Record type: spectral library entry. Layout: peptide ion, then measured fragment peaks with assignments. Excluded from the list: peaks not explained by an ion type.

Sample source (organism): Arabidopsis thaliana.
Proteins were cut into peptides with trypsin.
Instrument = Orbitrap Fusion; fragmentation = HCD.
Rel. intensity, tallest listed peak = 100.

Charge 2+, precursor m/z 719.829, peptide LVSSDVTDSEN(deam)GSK
185.1647/100 "a2"
213.1595/35 "b2"
290.0997/17 "int SSD"
291.1676/25 "y3"
406.1940/19 "y4"
622.2640/26 "y6"
737.3029/19 "y7"
838.3447/49 "y8"
937.4114/28 "y9"
1052.4348/18 "y10"
1139.4757/18 "y11"
1226.5050/92 "y12"
1325.5922/10 "y13"
Confidence: very strong, 99%